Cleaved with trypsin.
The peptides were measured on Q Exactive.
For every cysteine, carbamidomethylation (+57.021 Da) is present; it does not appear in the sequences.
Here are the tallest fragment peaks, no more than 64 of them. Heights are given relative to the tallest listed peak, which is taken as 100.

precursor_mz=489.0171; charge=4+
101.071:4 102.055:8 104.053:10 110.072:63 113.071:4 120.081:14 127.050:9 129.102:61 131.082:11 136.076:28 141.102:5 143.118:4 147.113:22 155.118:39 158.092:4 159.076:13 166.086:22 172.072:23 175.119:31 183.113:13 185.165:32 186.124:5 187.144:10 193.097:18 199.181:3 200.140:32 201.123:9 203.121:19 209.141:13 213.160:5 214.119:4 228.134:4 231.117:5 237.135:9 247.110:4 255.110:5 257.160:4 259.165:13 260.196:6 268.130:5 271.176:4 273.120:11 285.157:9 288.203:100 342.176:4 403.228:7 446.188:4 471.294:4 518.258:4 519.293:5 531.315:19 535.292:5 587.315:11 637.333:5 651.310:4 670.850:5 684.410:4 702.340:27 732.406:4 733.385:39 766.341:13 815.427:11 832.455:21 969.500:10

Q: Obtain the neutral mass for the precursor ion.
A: (m/z − 1.00728) × 4 = 1952.039 Da.

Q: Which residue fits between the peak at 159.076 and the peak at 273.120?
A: The difference is 114.044, which corresponds to asparagine (N), residue mass 114.043.

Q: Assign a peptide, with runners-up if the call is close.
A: TGNIVKEEIHVSKDDIR
Confidence: confident

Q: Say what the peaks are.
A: 102.055 is imm(E) | 110.072 is imm(H) | 131.082 is a2 | 158.092 is y1-NH3 | 159.076 is b2 | 175.119 is y1 | 255.110 is b3-H2O | 271.176 is y2-NH3 | 273.120 is b3 | 285.157 is internal-GNI | 288.203 is y2 | 403.228 is y3 | 446.188 is internal-SKDD | 518.258 is y4 | 670.850 is y11++ | 733.385 is y6 | 815.427 is y7-NH3 | 832.455 is y7 | 969.500 is y8

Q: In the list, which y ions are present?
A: y1, y2, y3, y4, y6, y7, y8 and y11.

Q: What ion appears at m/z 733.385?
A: m/z 733.385, ion y6, the last 6 residues (SKDDIR), charge 1+.

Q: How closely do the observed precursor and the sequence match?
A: The computed m/z is 489.0155; the error is therefore +3.4 ppm.